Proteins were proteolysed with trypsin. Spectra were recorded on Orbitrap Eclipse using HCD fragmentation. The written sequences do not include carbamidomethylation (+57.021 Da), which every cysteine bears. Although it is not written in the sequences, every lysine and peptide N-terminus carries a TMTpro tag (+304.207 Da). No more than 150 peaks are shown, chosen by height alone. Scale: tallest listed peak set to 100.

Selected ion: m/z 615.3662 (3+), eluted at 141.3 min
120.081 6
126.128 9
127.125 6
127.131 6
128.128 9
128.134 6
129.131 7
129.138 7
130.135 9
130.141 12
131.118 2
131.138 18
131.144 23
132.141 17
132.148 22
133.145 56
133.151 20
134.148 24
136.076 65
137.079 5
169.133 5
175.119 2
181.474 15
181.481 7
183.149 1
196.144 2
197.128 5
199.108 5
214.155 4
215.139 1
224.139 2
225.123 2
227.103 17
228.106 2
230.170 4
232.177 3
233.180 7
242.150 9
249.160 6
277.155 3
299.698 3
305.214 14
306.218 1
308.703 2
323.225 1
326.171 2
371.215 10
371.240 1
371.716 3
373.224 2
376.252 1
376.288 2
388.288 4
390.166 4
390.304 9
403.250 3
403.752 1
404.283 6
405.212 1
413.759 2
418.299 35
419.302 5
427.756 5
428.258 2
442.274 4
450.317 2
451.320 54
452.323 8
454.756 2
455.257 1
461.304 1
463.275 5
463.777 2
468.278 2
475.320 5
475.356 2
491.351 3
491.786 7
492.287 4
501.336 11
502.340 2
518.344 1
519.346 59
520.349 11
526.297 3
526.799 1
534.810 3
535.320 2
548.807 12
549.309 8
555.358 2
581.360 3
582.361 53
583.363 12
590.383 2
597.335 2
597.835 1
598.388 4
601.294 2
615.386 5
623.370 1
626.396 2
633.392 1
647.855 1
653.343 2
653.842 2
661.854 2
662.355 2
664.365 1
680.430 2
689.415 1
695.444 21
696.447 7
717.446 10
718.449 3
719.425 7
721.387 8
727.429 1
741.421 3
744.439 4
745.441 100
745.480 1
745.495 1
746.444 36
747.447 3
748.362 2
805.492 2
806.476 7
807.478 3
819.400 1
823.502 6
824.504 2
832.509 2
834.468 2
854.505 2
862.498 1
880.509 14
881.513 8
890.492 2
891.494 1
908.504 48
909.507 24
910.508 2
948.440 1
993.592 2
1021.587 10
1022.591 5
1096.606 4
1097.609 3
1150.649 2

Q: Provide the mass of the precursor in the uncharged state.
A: Evaluating 3 × (m/z − 1.00728) gives 1843.077 Da.

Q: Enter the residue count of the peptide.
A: 10 residues in total.

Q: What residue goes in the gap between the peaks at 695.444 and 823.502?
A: Between the peaks lies a gap of 128.058, matching glutamine (Q), for which the residue mass is 128.059.

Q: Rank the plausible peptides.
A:
  LTPEYLQLMK, confident

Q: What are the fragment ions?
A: 451.320 (y1); 582.361 (y2); 695.444 (y3); 823.502 (y4); 418.299 (b1); 519.346 (b2); 745.441 (b4); 908.504 (b5); 1021.587 (b6); 805.492 (y4-H2O); 806.476 (y4-NH3); 501.336 (b2-H2O); 598.388 (b3-H2O); 727.429 (b4-H2O); 890.492 (b5-H2O); 390.304 (a1); 491.351 (a2); 717.446 (a4); 880.509 (a5); 993.592 (a6); 199.108 (internal TP); 214.155 (internal LQ-CO); 227.103 (internal PE); 242.150 (internal LQ); 249.160 (internal YL-CO); 277.155 (internal YL); 390.166 (internal PEY); 405.212 (internal YLQ); 136.076 (immonium Y); 305.214 (tag ion); 126.128 (reporter); 127.125 (reporter); 127.131 (reporter); 128.128 (reporter); 128.134 (reporter); 129.131 (reporter); 129.138 (reporter); 130.135 (reporter); 130.141 (reporter); 131.138 (reporter); 131.144 (reporter); 132.141 (reporter); 132.148 (reporter); 133.145 (reporter); 133.151 (reporter); 134.148 (reporter); 137.079 (immonium Y+i); 228.106 (internal PE+i); 306.218 (tag ion+i); 419.302 (b1+i); 452.323 (y1+i); 502.340 (b2-H2O+i); 520.349 (b2+i); 583.363 (y2+i); 696.447 (y3+i); 718.449 (a4+i); 746.444 (b4+i); 747.447 (b4+2i); 807.478 (y4-NH3+i); 824.504 (y4+i); 881.513 (a5+i); 891.494 (b5-H2O+i); 909.507 (b5+i); 910.508 (b5+2i); 1022.591 (b6+i)

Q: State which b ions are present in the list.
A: b1, b2, b4, b5 and b6.